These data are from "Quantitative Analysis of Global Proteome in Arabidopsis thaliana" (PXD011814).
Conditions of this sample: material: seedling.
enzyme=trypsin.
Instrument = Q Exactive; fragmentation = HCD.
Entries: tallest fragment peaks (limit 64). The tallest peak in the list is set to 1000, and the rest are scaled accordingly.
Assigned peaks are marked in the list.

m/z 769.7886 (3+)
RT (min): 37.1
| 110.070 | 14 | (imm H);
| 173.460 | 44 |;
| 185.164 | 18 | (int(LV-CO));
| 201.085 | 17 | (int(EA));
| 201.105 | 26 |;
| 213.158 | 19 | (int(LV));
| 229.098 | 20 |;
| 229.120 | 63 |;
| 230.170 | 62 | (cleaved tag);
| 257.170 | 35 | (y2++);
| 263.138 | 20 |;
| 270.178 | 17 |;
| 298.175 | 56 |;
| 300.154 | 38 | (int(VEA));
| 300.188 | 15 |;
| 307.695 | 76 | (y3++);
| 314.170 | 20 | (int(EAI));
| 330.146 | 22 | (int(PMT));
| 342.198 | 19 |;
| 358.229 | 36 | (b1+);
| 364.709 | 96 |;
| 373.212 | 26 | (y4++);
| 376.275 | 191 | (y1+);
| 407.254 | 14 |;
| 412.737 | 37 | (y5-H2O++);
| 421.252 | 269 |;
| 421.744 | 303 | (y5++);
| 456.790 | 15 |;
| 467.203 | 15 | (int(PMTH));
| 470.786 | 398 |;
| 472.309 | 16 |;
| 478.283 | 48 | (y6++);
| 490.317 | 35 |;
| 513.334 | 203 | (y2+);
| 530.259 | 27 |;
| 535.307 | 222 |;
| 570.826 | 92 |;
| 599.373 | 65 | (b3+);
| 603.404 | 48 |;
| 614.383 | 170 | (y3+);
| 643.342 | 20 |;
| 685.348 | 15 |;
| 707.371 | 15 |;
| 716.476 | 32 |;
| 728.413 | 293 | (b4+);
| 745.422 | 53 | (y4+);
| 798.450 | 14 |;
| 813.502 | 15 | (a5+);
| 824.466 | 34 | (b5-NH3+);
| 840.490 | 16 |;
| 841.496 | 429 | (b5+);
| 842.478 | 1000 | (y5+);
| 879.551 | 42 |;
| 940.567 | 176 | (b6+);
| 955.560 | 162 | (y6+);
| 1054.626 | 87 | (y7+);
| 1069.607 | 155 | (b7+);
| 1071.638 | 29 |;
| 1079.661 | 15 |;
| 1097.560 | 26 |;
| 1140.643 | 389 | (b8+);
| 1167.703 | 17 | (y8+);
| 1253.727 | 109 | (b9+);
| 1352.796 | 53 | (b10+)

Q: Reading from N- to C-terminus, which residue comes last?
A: K, lysine.

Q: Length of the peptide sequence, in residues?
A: Peptide length = 16 residues.

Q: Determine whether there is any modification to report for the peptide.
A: Yes, the peptide carries a TMT 6/10/11-plex tag on the N-terminus and a TMT 6/10/11-plex tag on K16.

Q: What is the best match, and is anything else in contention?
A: (tmt)-QIQELVEAIVLPMTHK(tmt)
Estimated probability: 99%